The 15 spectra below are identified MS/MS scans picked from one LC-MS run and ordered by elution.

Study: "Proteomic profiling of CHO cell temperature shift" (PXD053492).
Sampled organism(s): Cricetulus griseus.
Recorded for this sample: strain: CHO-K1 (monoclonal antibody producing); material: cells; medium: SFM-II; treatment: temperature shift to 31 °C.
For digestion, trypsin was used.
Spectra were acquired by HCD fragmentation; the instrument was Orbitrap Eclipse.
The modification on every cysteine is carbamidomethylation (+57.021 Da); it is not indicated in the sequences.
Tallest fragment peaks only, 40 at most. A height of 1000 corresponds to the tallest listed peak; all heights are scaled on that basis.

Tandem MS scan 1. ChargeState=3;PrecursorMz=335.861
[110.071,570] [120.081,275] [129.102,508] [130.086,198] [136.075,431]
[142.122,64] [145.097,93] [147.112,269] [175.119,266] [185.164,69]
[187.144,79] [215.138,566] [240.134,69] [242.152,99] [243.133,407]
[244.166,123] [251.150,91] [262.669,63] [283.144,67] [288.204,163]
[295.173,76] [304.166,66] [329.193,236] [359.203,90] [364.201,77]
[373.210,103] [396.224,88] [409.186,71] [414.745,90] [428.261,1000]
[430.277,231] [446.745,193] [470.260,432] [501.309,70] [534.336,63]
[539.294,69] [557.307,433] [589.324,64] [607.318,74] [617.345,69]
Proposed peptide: LTALHPPEK (99%)
Intensity explained: 39%; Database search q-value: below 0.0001; Species: Cricetulus griseus
Explained peaks: imm. H at 110.071; y1-H2O at 129.102; y1-NH3 at 130.086; y1 at 147.112; a2 at 187.144; b2 at 215.138; y5++ at 304.166; y3 at 373.210; y7++ at 396.224; y8++ at 446.745; y4 at 470.260; y5 at 607.318

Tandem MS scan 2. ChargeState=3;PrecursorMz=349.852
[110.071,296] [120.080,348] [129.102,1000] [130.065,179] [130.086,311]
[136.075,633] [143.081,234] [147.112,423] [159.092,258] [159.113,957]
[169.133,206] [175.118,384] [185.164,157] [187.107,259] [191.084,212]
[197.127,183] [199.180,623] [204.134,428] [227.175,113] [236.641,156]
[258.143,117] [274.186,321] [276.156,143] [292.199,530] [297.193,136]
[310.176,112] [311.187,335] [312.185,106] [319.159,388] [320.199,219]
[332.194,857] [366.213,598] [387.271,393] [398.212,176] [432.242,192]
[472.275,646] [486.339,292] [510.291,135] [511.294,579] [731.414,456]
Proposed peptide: RCIWSTPK (90%)
Intensity explained: 23%; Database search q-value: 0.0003
Explained peaks: y1-H2O at 129.102; y1-NH3 at 130.086; y1 at 147.112; imm. W at 159.092; y6++ at 366.213; y4 at 432.242; y6 at 731.414

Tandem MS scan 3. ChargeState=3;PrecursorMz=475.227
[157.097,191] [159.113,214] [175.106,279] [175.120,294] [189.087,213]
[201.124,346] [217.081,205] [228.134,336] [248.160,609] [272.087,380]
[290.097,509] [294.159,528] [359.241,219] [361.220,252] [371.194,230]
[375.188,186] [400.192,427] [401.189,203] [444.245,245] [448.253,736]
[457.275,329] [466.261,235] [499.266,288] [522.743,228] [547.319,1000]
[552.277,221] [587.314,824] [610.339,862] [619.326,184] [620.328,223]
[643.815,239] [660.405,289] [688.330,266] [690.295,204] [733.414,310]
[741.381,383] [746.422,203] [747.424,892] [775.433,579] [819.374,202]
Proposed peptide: TKDSEEFPESVR (90%)
Intensity explained: 14%; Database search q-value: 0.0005; Species: Cricetulus griseus
Explained peaks: y1 at 175.120; y5++ at 294.159; y3 at 361.220; y5 at 587.314; b6 at 690.295

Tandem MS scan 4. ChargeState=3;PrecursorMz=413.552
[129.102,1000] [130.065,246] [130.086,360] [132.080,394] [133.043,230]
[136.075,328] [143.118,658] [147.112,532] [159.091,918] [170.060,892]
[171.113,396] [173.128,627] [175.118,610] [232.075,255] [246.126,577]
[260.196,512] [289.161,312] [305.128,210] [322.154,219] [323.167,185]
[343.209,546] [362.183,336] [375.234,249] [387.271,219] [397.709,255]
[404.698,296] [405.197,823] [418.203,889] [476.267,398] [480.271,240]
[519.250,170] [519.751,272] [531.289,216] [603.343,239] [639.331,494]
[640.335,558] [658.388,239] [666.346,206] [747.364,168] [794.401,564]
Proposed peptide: QLHIDTLENR (99%)
Intensity explained: 15%; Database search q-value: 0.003; Species: Cricetulus griseus
Explained peaks: y1 at 175.118; y2 at 289.161; b3-NH3 at 362.183; y3 at 418.203; y4 at 531.289; y6 at 747.364

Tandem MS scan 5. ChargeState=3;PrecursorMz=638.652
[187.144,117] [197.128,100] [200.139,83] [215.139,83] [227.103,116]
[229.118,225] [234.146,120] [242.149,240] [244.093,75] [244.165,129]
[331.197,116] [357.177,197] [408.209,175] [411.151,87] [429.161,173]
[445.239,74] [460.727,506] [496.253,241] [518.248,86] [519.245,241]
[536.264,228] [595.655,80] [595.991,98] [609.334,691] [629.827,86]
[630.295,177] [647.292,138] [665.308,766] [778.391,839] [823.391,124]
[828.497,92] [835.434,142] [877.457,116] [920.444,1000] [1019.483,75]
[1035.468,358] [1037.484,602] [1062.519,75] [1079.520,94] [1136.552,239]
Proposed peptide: TGTHVLPESDVIEQSSSK (99%)
Intensity explained: 55%; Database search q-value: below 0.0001; Species: Cricetulus griseus
Explained peaks: int PE at 227.103; y2 at 234.146; y4 at 408.209; int PESD at 429.161; b5 at 496.253; y5-H2O at 518.248; b10++ at 519.245; y5 at 536.264; b6 at 609.334; y6-H2O at 647.292; y6 at 665.308; y7 at 778.391; b8 at 835.434; y8 at 877.457; b10-H2O at 1019.483; b10 at 1037.484; y10 at 1079.520; b11 at 1136.552

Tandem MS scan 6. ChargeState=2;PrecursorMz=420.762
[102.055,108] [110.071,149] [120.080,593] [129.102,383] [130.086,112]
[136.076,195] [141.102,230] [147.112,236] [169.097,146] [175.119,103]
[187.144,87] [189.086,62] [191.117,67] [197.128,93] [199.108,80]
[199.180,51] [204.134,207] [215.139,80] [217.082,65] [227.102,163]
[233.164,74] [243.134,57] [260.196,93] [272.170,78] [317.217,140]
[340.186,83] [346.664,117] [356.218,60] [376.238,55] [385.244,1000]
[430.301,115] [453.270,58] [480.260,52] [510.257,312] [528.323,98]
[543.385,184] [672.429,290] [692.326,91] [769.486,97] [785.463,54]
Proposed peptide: APEIIIGK (99%)
Intensity explained: 61%; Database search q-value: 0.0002
Explained peaks: imm. E at 102.055; y1-H2O at 129.102; y1-NH3 at 130.086; a2 at 141.102; y1 at 147.112; b2 at 169.097; int PE-CO at 199.108; y2 at 204.134; int EI-CO at 215.139; int PE at 227.102; int EI at 243.134; y3 at 317.217; int PEI at 340.186; int EII at 356.218; y7-H2O++ at 376.238; y7++ at 385.244; y4 at 430.301; int PEII at 453.270; y5 at 543.385; y6 at 672.429; y7 at 769.486

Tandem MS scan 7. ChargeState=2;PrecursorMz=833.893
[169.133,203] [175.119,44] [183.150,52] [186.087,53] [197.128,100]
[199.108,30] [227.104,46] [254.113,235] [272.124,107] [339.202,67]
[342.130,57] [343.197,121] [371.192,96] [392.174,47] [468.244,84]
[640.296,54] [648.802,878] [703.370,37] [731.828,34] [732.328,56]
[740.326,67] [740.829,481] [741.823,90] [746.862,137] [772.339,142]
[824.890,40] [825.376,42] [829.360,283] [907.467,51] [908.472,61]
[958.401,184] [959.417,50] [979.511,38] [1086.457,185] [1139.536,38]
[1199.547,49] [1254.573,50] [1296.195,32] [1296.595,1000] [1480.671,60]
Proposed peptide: SSPVPLQEGPGPEGCR (99%)
Intensity explained: 76%; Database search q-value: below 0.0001
Explained peaks: int PV-CO at 169.133; y1 at 175.119; int PV at 197.128; int PE-CO at 199.108; int PE at 227.104; b3-H2O at 254.113; b3 at 272.124; int PLQ at 339.202; a4 at 343.197; b4 at 371.192; y3 at 392.174; b5 at 468.244; y12-NH3++ at 640.296; y12++ at 648.802; y14++ at 746.862; y7 at 772.339; parent-H2O++ at 824.890; parent-NH3++ at 825.376; y8 at 829.360; y9 at 958.401; y10 at 1086.457; y11 at 1199.547; y12 at 1296.595

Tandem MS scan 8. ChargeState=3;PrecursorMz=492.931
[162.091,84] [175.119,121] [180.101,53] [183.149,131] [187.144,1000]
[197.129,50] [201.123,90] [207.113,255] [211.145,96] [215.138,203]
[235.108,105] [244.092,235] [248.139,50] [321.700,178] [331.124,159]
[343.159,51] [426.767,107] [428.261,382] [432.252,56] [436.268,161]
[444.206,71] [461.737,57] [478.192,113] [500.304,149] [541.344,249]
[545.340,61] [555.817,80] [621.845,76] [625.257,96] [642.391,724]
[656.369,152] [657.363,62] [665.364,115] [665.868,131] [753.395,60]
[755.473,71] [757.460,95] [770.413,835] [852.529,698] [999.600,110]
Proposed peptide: FSDQFPLPLKER (99%)
Intensity explained: 51%; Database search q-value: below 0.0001
Explained peaks: y1 at 175.119; int PL-CO at 183.149; a2 at 207.113; int PL at 211.145; b2 at 235.108; int DQ at 244.092; y5++ at 321.700; int SDQ at 331.124; y7++ at 426.767; y3 at 432.252; b4 at 478.192; y8++ at 500.304; y4 at 545.340; y9-NH3++ at 555.817; y10++ at 621.845; b5 at 625.257; y5 at 642.391; y11++ at 665.364; y11++ 13C at 665.868; y6 at 755.473; y7 at 852.529; y8 at 999.600

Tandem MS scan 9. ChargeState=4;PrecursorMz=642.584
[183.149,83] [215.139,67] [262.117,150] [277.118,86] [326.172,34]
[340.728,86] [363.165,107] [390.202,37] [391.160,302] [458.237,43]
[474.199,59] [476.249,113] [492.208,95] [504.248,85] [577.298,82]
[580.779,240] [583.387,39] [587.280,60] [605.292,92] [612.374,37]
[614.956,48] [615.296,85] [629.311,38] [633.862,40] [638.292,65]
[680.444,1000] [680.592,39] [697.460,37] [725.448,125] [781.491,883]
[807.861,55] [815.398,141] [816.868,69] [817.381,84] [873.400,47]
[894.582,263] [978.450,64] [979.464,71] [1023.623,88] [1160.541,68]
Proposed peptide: LKAELGIPLEEVDPNEMHYLTR (90%)
Intensity explained: 17%; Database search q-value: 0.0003; Species: Cricetulus griseus
Explained peaks: y9++ at 580.779; b6 at 612.374; y15+++ at 614.956; y15+++ 13C at 615.296; y10++ at 638.292; a7 at 697.460; b7 at 725.448; y13-H2O++ at 807.861; y13++ at 816.868; y14++ at 873.400; y9 at 1160.541

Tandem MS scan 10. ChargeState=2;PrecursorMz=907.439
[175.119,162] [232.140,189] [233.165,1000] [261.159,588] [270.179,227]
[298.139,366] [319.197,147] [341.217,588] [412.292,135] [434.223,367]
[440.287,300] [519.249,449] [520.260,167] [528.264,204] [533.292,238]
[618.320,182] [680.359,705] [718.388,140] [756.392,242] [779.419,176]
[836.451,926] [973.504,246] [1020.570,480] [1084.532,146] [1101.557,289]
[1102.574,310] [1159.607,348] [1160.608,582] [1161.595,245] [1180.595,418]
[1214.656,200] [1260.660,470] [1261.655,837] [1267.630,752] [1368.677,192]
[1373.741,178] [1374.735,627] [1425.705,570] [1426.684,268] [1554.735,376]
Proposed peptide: [Acetyl]-MEPAELQNQLVSAEGR (90%)
Intensity explained: 14%; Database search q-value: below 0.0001
Explained peaks: y1 at 175.119; y2 at 232.140; y5 at 519.249; y6 at 618.320; y14++ at 756.392; y9 at 973.504; y10-NH3 at 1084.532; y10 at 1101.557; y11 at 1214.656
Likely also present: GLVAVITGGASGLGLATAER, charge 2, m/z 907.01; its peaks: b3 at 270.179; b4 at 341.217; b5 at 440.287; y13 at 1159.607; y14 at 1260.660; y15 at 1373.741

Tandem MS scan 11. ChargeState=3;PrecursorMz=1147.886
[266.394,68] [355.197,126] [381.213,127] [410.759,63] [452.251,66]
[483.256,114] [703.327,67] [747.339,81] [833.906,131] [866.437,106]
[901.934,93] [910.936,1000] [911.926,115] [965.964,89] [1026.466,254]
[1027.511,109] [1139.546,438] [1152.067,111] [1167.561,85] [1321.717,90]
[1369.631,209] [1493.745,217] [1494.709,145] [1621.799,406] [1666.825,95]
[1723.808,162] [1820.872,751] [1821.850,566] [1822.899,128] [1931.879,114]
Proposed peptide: GHSLGETLACLPSAVQPGPSLSQEEWESLFSK (90%)
Intensity explained: 74%; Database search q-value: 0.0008
Explained peaks: int PSAV at 355.197; y3 at 381.213; int PGPSL at 452.251; int PSAVQ at 483.256; y14++ at 833.906; b9 at 866.437; y16-H2O++ at 901.934; y16++ at 910.936; y17-H2O++ at 965.964; b10 at 1026.466; b11 at 1139.546; y21++ at 1152.067; y11 at 1369.631; b15 at 1493.745; b16 at 1621.799; y15 at 1723.808; y16 at 1820.872; y17-NH3 at 1931.879

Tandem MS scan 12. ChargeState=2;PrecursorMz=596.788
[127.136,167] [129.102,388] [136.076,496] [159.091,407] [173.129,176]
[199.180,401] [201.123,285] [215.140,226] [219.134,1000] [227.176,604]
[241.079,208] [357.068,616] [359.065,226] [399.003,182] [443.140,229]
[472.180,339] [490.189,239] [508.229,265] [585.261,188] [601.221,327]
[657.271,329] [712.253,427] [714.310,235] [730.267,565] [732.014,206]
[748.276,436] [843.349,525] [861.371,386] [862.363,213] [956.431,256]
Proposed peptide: EESDWTILLS (90%)
Intensity explained: 52%; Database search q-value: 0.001; Species: Cricetulus griseus
Explained peaks: imm. W at 159.091; int IL-CO at 199.180; y2-H2O at 201.123; int TI at 215.140; y2 at 219.134; int IL at 227.176; b2-H2O at 241.079; b4-H2O at 443.140; b6-H2O at 730.267; b6 at 748.276; b7-H2O at 843.349; b7 at 861.371; b8-H2O at 956.431

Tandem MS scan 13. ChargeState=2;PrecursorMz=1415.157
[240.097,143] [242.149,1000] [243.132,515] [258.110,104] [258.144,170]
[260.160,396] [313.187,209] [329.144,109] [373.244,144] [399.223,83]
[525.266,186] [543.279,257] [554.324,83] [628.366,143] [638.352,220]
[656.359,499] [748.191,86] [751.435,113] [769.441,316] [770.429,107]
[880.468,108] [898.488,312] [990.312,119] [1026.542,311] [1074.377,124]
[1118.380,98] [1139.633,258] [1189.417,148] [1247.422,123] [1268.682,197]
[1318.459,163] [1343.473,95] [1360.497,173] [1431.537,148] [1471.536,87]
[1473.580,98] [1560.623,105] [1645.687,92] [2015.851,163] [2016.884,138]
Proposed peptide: SAVLDGILEQLEDGDDDDDIEQALQL (90%)
Intensity explained: 75%; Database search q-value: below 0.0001
Explained peaks: int EQ-H2O at 240.097; y2-H2O at 242.149; y2-NH3 at 243.132; int EQ at 258.110; b3 at 258.144; y2 at 260.160; int QAL at 313.187; int EQA at 329.144; y3 at 373.244; int AVLD at 399.223; b6-H2O at 525.266; b6 at 543.279; a7 at 628.366; b7-H2O at 638.352; b7 at 656.359; b8-H2O at 751.435; b8 at 769.441; b9-H2O at 880.468; b9 at 898.488; b10 at 1026.542; b11 at 1139.633; b12 at 1268.682; b19 at 2015.851

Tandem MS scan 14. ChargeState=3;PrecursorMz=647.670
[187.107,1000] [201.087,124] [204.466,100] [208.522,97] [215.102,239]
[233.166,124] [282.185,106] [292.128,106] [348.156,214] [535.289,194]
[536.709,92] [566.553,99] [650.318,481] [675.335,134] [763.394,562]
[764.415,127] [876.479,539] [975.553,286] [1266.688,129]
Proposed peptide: DVAEFLYQVLIDSMGLK (90%)
Intensity explained: 84%; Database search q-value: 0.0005
Explained peaks: a2 at 187.107; int AE at 201.087; b2 at 215.102; int YQ at 292.128; int AEF at 348.156; y5 at 535.289; y6 at 650.318; b6 at 675.335; y7 at 763.394; y8 at 876.479; y9 at 975.553; y11 at 1266.688

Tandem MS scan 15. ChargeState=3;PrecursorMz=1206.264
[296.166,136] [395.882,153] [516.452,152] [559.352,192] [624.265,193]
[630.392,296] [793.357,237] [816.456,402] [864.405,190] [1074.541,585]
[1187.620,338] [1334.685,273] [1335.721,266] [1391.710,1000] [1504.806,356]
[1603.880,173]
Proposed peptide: VSQMFAEATSTLQNFQTEVLGFIEEGEATLLGR (90%)
Intensity explained: 82%; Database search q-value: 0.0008
Explained peaks: y5 at 559.352; y6 at 630.392; b7 at 793.357; y8 at 816.456; b8 at 864.405; y10 at 1074.541; y11 at 1187.620; y12 at 1334.685; y13 at 1391.710; y14 at 1504.806; y15 at 1603.880